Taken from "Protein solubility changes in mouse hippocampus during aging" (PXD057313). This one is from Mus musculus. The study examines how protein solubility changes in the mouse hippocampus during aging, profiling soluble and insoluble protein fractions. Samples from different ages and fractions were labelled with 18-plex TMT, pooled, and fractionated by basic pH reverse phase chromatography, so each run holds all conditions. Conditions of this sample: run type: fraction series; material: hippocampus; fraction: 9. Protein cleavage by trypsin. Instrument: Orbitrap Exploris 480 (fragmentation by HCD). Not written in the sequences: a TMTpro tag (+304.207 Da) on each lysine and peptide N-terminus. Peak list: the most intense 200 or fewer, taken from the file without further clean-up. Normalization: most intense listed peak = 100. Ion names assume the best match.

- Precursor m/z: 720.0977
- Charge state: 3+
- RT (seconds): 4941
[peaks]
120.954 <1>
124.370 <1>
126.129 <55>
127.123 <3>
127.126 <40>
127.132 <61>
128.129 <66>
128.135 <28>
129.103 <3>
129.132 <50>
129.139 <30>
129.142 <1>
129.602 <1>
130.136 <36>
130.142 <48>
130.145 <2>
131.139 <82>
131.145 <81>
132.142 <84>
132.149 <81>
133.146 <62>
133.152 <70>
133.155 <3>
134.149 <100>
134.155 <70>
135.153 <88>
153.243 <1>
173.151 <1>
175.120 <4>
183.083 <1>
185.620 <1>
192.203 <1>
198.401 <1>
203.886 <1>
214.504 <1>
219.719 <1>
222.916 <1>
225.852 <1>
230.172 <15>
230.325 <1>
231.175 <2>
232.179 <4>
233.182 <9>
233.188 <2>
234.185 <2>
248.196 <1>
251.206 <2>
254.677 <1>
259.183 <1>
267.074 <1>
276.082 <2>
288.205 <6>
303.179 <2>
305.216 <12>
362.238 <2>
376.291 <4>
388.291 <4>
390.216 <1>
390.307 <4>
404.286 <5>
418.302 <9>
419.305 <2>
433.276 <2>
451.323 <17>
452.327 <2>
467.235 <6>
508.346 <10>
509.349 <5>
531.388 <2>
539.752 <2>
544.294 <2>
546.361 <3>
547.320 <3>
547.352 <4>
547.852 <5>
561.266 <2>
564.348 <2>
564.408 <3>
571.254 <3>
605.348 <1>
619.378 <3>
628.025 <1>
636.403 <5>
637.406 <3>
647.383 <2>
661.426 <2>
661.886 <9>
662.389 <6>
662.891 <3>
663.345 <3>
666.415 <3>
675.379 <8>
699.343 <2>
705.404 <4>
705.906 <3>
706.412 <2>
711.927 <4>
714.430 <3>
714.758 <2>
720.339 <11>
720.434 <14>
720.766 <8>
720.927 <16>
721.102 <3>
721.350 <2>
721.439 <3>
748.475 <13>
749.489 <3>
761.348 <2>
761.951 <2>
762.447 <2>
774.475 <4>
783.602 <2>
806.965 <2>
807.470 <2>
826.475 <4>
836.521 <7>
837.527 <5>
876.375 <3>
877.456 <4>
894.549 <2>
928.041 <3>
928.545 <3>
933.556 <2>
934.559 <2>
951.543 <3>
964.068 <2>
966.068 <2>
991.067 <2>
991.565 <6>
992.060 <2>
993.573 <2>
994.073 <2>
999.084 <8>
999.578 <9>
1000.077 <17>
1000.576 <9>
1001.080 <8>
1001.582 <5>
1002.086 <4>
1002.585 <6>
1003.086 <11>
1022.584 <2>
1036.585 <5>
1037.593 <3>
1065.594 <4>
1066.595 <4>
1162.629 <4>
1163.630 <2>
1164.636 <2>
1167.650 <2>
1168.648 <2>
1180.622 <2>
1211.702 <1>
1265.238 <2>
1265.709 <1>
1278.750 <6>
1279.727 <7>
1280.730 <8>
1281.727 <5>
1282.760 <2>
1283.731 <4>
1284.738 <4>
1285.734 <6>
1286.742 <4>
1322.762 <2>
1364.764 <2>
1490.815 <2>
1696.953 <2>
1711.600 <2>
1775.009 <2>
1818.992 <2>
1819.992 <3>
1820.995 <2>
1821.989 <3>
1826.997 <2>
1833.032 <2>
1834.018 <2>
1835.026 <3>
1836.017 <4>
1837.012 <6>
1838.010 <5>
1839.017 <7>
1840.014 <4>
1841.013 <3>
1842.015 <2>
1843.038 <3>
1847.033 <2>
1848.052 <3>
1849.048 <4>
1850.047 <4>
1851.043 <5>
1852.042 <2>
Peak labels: 134.149 -> reporter ion, 135.153 -> reporter ion, 132.142 -> reporter ion, 131.139 -> reporter ion, 132.149 -> reporter ion, 131.145 -> reporter ion, 133.152 -> reporter ion, 134.155 -> reporter ion, 128.129 -> reporter ion, 133.146 -> reporter ion, 127.132 -> reporter ion, 126.129 -> reporter ion, 129.132 -> reporter ion, 130.142 -> reporter ion, 127.126 -> reporter ion, 130.136 -> reporter ion, 129.139 -> reporter ion, 128.135 -> reporter ion, 451.323 -> y1, 305.216 -> whole tag, 508.346 -> y2, 418.302 -> b1, 661.886 -> b6²⁺, 836.521 -> y5, 662.389 -> b6²⁺+i, 636.403 -> y3, 837.527 -> y5+i, 509.349 -> y2+i, 547.852 -> b4²⁺+i, 547.352 -> b4²⁺, 1066.595 -> y7+i, 705.404 -> b7²⁺, 1065.594 -> y7, 390.307 -> a1, 637.406 -> y3+i, 619.378 -> y3-NH3, 951.543 -> y6, 127.123 -> reporter ion, 705.906 -> b7²⁺+i, 546.361 -> b2, 749.489 -> y4, 133.155 -> reporter ion, 662.891 -> b6²⁺+2i, 130.145 -> reporter ion, 419.305 -> b1+i, 706.412 -> b7²⁺+2i, 807.470 -> y9²⁺+i, 762.447 -> b8²⁺+i, 452.327 -> y1+i, 1180.622 -> y8, 761.951 -> b8²⁺, 806.965 -> y9²⁺, 1322.762 -> b6, 129.142 -> reporter ion, 254.677 -> y2²⁺
Peptide call: LQKDNDSLQGK
Estimated probability: 99%
Also possible: none close
Modifications: only the fixed ones
Calculated monoisotopic mass: 2157.2575 Da
Precursor error: +6.4 ppm
Matched intensity: 72%
Taxon: Mus musculus
Precursor neutral mass: 2157.271 Da